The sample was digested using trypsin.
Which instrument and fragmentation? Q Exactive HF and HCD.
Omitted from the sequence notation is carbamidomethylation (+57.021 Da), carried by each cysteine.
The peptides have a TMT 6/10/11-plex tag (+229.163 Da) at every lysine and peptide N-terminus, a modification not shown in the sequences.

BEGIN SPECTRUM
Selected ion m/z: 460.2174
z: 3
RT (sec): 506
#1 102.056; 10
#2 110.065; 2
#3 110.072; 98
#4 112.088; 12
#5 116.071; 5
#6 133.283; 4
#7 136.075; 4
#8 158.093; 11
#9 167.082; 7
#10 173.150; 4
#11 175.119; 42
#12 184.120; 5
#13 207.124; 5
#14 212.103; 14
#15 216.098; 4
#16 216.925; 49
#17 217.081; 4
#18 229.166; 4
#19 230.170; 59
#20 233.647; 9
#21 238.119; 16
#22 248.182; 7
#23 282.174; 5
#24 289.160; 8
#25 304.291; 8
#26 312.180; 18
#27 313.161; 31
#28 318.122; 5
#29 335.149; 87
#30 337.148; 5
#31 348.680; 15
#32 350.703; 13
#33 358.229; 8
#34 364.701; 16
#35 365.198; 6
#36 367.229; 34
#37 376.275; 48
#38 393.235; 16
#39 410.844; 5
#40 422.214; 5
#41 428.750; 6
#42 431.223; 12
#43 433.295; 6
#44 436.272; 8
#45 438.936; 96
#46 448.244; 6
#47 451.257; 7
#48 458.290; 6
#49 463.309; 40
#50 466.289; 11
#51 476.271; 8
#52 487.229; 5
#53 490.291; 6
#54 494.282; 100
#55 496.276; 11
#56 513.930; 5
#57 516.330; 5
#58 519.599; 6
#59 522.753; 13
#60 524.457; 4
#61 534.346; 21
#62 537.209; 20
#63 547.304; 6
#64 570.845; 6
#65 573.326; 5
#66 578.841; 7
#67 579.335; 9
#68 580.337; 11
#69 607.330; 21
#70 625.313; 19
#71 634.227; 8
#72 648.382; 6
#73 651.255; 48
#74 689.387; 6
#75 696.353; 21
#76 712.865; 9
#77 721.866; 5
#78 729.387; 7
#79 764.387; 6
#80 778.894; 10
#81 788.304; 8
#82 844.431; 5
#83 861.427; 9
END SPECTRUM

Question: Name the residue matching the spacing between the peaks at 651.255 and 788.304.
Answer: Observed difference: 137.049. Matching residue: histidine (H). Residue mass: 137.059.

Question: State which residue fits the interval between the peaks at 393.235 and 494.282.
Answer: The separation is 101.047, consistent with threonine (T) at residue mass 101.048.

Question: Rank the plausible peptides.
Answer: YTPHNSDCR
Match probability: 99%

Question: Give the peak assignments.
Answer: 175.119 = y(1); 335.149 = y(2); 537.209 = y(4); 651.255 = y(5); 788.304 = y(6); 393.235 = b(1); 494.282 = b(2); 364.701 = b(4)++; 522.753 = b(7)++; 158.093 = y(1)-NH3; 318.122 = y(2)-NH3; 217.081 = y(3)-NH3++; 634.227 = y(5)-NH3; 476.271 = b(2)-H2O; 573.326 = b(3)-H2O; 466.289 = a(2); 110.072 = imm H; 112.088 = imm R-NH3; 136.075 = imm Y; 230.170 = intact tag

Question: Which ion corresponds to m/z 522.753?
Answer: Peak at m/z 522.753, assigned b(7)++: the first 7 residues (YTPHNSD), charge 2+.

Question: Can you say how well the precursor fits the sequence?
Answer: Taking 460.2172 as the calculated m/z, the error equals +0.4 ppm.

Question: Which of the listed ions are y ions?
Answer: y1, y2, y4, y5 and y6.

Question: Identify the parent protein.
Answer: Caspase recruitment domain-containing protein 19 (Card19, A0A0G2K7J6), residues 133 to 141.